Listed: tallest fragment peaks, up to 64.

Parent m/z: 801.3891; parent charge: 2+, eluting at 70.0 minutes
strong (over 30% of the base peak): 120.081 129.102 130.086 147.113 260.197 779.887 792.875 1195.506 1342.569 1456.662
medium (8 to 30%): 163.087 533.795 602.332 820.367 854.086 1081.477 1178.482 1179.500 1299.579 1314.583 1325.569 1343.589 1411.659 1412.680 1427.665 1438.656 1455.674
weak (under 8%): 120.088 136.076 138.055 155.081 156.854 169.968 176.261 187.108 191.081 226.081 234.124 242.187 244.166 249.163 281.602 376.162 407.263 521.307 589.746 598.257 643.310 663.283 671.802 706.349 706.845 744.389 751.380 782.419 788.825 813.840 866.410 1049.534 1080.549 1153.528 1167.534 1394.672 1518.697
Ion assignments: imm(F) = 120.081, y1-H2O = 129.102, y1-NH3 = 130.086, y1 = 147.113, a1 = 163.087, b1 = 191.081, y2-H2O = 242.187, y2 = 260.197, internal-FNN = 376.162, y3 = 407.263, y4 = 521.307, y8(2+) = 533.795, b9-NH3(2+) = 589.746, b9(2+) = 598.257, b10-NH3(2+) = 663.283, b10(2+) = 671.802, y11(2+) = 706.349, y11(2+) 13C = 706.845, y6 = 782.419, parent-NH3(2+) = 792.875, b6 = 820.367, y8-NH3 = 1049.534, b8 = 1081.477, b9-NH3 = 1178.482, b9 = 1195.506, a10 = 1314.583, b10-NH3 = 1325.569, b10 = 1342.569, y11-NH3 = 1394.672, a11 = 1427.665, b11-NH3 = 1438.656, b11 = 1455.674
Best hit: (carb)-FSEEQRFNNFLK
Match confidence: firm
Next best: nothing close
Calculated mass: 1600.7634 Da | Bond coverage: 7 of 11 | Source protein: X-ray repair cross-complementing protein 5 (XRCC5, P13010) | Position in protein: 649-660 | Precursor neutral mass: 1600.764 Da | Residues whose order the peaks leave open: S2-E4, Q5-R6, F7-N8

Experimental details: The sample was sourced from Homo sapiens. Recorded for this sample: strain: U2OS; treatment: hydroxyurea; time: 2 h; extract: His10-SUMO-2 conjugate purification (denaturing). The digestion used trypsin. Note that fragmentation was by HCD.